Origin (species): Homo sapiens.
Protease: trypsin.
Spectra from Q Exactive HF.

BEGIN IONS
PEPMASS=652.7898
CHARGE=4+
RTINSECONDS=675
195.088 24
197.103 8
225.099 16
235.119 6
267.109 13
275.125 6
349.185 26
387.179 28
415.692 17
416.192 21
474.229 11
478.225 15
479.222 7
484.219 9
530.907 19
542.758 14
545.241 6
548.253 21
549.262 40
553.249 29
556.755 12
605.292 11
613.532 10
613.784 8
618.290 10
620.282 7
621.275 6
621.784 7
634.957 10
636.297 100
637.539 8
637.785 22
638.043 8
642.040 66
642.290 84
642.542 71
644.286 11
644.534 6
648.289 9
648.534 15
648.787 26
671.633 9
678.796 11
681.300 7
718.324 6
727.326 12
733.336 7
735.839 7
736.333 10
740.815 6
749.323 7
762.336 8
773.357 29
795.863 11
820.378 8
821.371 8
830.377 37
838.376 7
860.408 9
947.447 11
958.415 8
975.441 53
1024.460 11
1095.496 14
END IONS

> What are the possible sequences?
DGSRHPTSHHEDR[Deamidated]AGHGHSAESSR (prob. 0.90)

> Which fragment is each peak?
636.297 y6; 975.441 b9; 549.262 y5; 830.377 y8; 553.249 b5; 773.357 y7; 387.179 y7²⁺; 349.185 y3; 648.787 precursor-NH3⁴⁺+i; 195.088 int(GH); 416.192 b4; 548.253 y11²⁺; 415.692 y8²⁺; 225.099 int(SH); 648.534 precursor-NH3⁴⁺; 478.225 y4; 1095.496 y11; 267.109 int(HE); 556.755 b10²⁺; 678.796 b12²⁺; 1024.460 y10; 947.447 a9; 618.290 y6-H2O; 484.219 y9²⁺; 648.289 precursor-H2O⁴⁺; 197.103 int(SH-CO); 820.378 b8-H2O; 821.371 b15²⁺; 958.415 b9-NH3; 838.376 b8; 733.336 b7-H2O; 479.222 b9-H2O²⁺; 621.275 b11²⁺; 235.119 int(HP); 275.125 int(HH); 545.241 y15³⁺

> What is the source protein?
Filaggrin (FLG, P20930), residues 3573 to 3596.

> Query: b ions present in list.
b4, b5, b8, b9, b10, b11, b12 and b15.

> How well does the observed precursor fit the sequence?
By calculation the m/z is 652.7900, which means an error of -0.3 ppm.

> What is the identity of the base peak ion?
Peak m/z 636.297 -> y6: the last 6 residues (SAESSR), charge 1+.